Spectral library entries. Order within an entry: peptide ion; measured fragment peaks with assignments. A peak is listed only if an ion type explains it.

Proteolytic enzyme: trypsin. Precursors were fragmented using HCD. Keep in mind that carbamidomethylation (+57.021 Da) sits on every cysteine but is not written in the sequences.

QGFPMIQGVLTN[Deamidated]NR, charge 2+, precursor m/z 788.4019
<pre>
mz:1243.651 | I:880 | label:y11
mz:1146.602 | I:159 | label:y10
mz:1015.559 | I:354 | label:y9
mz:902.473 | I:365 | label:y8
mz:885.450 | I:168 | label:y8-NH3
mz:884.451 | I:86 | label:y8-H2O
mz:779.402 | I:223 | label:prec-H2O^2
mz:774.411 | I:393 | label:y7
mz:695.867 | I:55 | label:y12^2
mz:622.329 | I:189 | label:y11^2
mz:618.325 | I:142 | label:y5
mz:544.226 | I:136 | label:b5-NH3
mz:505.236 | I:80 | label:y4
mz:470.248 | I:93 | label:internal PMIQ
mz:413.181 | I:296 | label:b4-NH3
mz:404.190 | I:141 | label:y3
mz:342.184 | I:128 | label:internal PMI
mz:333.155 | I:516 | label:b3
mz:316.130 | I:263 | label:b3-NH3
mz:289.163 | I:999 | label:y2
mz:272.137 | I:95 | label:y2-NH3
mz:245.130 | I:65 | label:internal FP
mz:229.100 | I:258 | label:internal PM
mz:215.141 | I:85 | label:internal LT
mz:201.106 | I:150 | label:internal PM-CO
mz:187.145 | I:100 | label:internal LT-CO
mz:186.088 | I:421 | label:b2
mz:175.119 | I:135 | label:y1
mz:169.061 | I:69 | label:b2-NH3
mz:168.076 | I:133 | label:b2-H2O
</pre>
How sure: 0.99

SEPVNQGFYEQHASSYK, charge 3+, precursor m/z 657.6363
<pre>
mz:1558.704 | I:110 | label:y13
mz:1316.587 | I:408 | label:y11
mz:1259.566 | I:125 | label:y10
mz:1112.499 | I:353 | label:y9
mz:949.444 | I:278 | label:y8
mz:931.429 | I:78 | label:y8-H2O
mz:877.911 | I:175 | label:y15^2
mz:869.407 | I:65 | label:y15-NH3^2
mz:829.382 | I:155 | label:y14^2
mz:820.394 | I:146 | label:y7
mz:803.371 | I:119 | label:y7-NH3
mz:802.393 | I:67 | label:y7-H2O
mz:779.852 | I:382 | label:y13^2
mz:771.343 | I:183 | label:y13-NH3^2
mz:714.320 | I:263 | label:y12-NH3^2
mz:713.825 | I:105 | label:y12-H2O^2
mz:692.343 | I:259 | label:y6
mz:643.317 | I:73 | label:internal PVNQGF
mz:585.608 | I:327 | label:y15^3
mz:556.754 | I:90 | label:y9^2
mz:555.277 | I:272 | label:y5
mz:484.241 | I:232 | label:y4
mz:447.200 | I:60 | label:internal NQGF
mz:439.230 | I:118 | label:internal PVNQ
mz:402.189 | I:71 | label:y7-NH3^2
mz:397.208 | I:124 | label:y3
mz:346.674 | I:130 | label:y6^2
mz:333.155 | I:64 | label:internal QGF
mz:311.172 | I:299 | label:internal PVN
mz:300.132 | I:92 | label:internal NQG
mz:217.083 | I:445 | label:b2
mz:189.087 | I:999 | label:a2
</pre>
How sure: 0.99